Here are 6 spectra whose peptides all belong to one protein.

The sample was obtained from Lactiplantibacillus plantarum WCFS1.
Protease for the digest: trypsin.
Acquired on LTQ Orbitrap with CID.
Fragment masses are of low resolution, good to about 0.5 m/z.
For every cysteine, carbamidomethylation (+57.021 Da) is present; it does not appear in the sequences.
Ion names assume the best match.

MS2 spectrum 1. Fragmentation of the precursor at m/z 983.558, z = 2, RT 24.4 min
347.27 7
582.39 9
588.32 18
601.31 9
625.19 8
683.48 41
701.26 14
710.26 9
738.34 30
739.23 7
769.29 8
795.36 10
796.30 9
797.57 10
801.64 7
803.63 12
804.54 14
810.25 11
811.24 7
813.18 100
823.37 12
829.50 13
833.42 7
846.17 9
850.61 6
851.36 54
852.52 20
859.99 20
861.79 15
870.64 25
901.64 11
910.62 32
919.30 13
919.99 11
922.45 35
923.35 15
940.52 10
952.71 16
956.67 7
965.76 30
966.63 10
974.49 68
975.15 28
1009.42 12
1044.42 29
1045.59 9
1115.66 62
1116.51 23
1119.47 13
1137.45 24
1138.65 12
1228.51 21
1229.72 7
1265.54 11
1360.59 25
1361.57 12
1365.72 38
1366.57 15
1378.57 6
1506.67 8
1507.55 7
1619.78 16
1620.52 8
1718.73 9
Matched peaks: 347.27 y3 +VTK | 588.32 y6 +GAI | 701.26 y7 +I | 829.50 y8 +K | 1044.42 y10 +SQ | 1115.66 y11 +A | 1365.72 y13 +HI | 683.48 y13++ | 769.29 y15++ +GD | 813.18 y16++ +S | 870.64 y17++ +D | 601.31 b6 | 738.34 b7 +H | 851.36 b8 +I | 922.45 b9 +A | 1009.42 b10 +S | 1137.45 b11 +Q | 1265.54 b12 +K | 1378.57 b13 +I | 1506.67 b15 +GA | 1619.78 b16 +I | 1718.73 b17 +V | 859.99 b17++ | 910.62 b18++ +T | 940.52 y9-NH3 | 833.42 b8-H2O | 1119.47 b11-H2O | 1360.59 b13-H2O | 710.26 a7 | 823.37 a8 | 974.49 precursor-H2O++ | 739.23 b7 M+1 | 852.52 b8 M+1 | 923.35 b9 M+1 | 1045.59 y10 M+1 | 1116.51 y11 M+1 | 1361.57 b13-H2O M+1 | 1366.57 y13 M+1 | 1507.55 b15 M+1
Peptide candidates: {"LIDSGDHIASQKIGAIVTK": "99%"}

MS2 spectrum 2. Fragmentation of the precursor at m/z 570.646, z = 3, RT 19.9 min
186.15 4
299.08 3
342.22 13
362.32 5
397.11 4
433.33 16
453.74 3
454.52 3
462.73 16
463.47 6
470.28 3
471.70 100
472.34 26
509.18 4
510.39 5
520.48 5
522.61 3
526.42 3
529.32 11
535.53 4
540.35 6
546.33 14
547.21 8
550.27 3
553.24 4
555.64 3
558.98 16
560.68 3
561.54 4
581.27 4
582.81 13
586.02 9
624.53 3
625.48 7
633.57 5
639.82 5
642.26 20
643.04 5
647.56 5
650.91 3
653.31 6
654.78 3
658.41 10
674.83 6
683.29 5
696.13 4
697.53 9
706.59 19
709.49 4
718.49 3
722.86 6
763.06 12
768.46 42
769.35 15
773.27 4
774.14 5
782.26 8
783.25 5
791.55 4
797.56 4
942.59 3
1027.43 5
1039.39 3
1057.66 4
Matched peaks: 362.32 y3 +SQK | 433.33 y4 +A | 546.33 y5 +I | 683.29 y6 +H | 342.22 y6++ | 942.59 y9 +SGD | 471.70 y9++ | 586.02 y11++ +ID | 642.26 y12++ +L | 706.59 y13++ +K | 763.06 y14++ +I | 186.15 b2 +AN | 299.08 b3 +I | 540.35 b5 +KL | 768.46 b7 +ID | 582.81 b11++ | 674.83 b13++ +IA | 718.49 b14++ +S | 782.26 b15++ +Q | 462.73 y9-H2O++ | 697.53 y13-H2O++ | 625.48 a6 | 529.32 y10++ or y5-NH3 | 769.35 b7 M+1
Peptide candidates: {"ANIKLIDSGDHIASQK": "99%"}

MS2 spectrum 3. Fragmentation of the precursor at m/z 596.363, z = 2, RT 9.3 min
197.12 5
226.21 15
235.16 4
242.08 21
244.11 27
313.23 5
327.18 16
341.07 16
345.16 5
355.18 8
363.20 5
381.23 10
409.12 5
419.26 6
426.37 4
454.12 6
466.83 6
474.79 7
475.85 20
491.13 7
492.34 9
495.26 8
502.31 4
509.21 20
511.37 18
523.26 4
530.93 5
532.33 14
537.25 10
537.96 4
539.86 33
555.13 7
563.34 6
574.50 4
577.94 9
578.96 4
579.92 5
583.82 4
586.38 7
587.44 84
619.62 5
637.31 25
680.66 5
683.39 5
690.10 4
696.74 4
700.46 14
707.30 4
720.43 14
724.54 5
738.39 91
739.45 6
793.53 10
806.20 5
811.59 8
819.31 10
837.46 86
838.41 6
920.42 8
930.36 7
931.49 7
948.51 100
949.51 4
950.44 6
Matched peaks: 244.11 y2 +PK | 381.23 y3 +H | 509.21 y4 +Q | 637.31 y5 +K | 738.39 y6 +T | 837.46 y7 +V | 419.26 y7++ | 950.44 y8 +I | 475.85 y8++ | 511.37 y9++ +A | 539.86 y10++ +G | 242.08 b3 +IGA | 355.18 b4 +I | 683.39 b7 +VTK | 811.59 b8 +Q | 948.51 b9 +H | 363.20 y3-H2O | 491.13 y4-H2O | 720.43 y6-H2O | 537.25 b6-H2O | 793.53 b8-H2O | 327.18 a4 | 587.44 precursor-H2O++ | 739.45 y6 M+1 | 838.41 y7 M+1 | 949.51 b9 M+1
Peptide candidates: {"IGAIVTKQHPK": "99%"}

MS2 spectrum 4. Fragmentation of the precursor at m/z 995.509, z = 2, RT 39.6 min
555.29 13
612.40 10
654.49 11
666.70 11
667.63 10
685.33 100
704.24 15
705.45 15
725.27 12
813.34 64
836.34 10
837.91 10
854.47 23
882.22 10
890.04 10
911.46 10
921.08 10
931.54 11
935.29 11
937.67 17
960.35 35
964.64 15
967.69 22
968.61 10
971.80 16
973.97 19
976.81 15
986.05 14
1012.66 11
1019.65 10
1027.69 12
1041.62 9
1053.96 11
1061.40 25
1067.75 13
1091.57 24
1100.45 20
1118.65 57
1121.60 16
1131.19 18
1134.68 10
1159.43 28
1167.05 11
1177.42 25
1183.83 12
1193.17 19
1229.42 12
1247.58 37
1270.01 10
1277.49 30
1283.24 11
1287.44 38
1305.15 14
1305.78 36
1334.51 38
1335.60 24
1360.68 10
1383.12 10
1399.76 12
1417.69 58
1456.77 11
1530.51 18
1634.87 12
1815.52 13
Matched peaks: 685.33 y5 | 813.34 y6 +Q | 960.35 y7 +F | 1061.40 y8 +T | 1118.65 y9 +G | 1247.58 y10 +E | 1360.68 y11 +L | 1417.69 y12 +G | 1530.51 y13 +I | 1177.42 b12 | 1305.78 b13 +Q | 1100.45 y9-H2O | 555.29 b6-H2O | 612.40 b7-H2O | 725.27 b8-H2O | 854.47 b9-H2O | 911.46 b10-H2O | 1012.66 b11-H2O | 1159.43 b12-H2O | 1634.87 b16-H2O
Peptide candidates: {"SGTLTIGLEGTFQPYSYR": "99%"}

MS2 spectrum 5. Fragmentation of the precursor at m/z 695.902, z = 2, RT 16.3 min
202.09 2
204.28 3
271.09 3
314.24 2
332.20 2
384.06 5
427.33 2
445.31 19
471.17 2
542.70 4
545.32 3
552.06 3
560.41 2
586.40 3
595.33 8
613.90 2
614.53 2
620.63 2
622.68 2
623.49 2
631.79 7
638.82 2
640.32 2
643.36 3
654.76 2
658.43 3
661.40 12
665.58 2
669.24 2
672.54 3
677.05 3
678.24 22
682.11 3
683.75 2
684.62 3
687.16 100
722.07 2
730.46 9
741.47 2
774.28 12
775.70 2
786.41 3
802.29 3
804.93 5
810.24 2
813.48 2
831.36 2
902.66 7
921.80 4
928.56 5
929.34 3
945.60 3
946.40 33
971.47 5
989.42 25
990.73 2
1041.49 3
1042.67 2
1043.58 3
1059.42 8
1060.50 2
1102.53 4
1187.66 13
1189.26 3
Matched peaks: 204.28 y2 +GK | 332.20 y3 +K | 445.31 y4 +I | 560.41 y5 +D | 661.40 y6 +T | 774.28 y7 +I | 902.66 y8 +K | 989.42 y9 +S | 1102.53 y10 +I | 595.33 y11++ +S | 638.82 y12++ +S | 202.09 b2 +NS | 730.46 b7 | 831.36 b8 +T | 946.40 b9 +D | 1059.42 b10 +I | 1187.66 b11 +K | 314.24 y3-H2O | 427.33 y4-H2O | 643.36 y6-H2O | 971.47 y9-H2O | 271.09 b3-H2O | 384.06 b4-H2O | 471.17 b5-H2O | 813.48 b8-H2O | 928.56 b9-H2O | 1041.49 b10-H2O | 687.16 precursor-H2O++ | 1060.50 b10 M+1
Peptide candidates: {"NSSISKITDIKGK": "99%"}

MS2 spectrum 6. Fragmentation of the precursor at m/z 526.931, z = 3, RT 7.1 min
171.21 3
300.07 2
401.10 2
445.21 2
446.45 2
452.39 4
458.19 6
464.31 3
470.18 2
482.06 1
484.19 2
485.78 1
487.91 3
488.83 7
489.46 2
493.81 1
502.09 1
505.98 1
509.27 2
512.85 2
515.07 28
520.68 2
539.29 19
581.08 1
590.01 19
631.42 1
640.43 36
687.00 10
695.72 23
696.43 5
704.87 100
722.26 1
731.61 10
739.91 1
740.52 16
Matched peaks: 445.21 y8++ | 488.83 y9++ +S | 539.29 y10++ +T | 640.43 y12++ +TT | 704.87 y13++ +E | 740.52 y14++ +A | 171.21 b2 +VA | 695.72 y13-H2O++ | 484.19 b5-H2O | 590.01 y11++ or y5 | 731.61 y14-H2O++ or y14-NH3++
Peptide candidates: {"VAETTTSNNATDAKR": "99%"}

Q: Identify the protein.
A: Cystine ABC transporter, substrate binding protein (lp_3209, F9UTB5).

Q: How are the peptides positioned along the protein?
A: SGTLTIGLEGTFQPYSYR (42-59), NSSISKITDIKGK (137-149), VAETTTSNNATDAKR (151-165), ANIKLIDSGDHIASQK (208-223), LIDSGDHIASQKIGAIVTK (212-230), IGAIVTKQHPK (224-234).

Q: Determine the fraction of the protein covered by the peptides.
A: 73 of 267 residues; coverage 27%.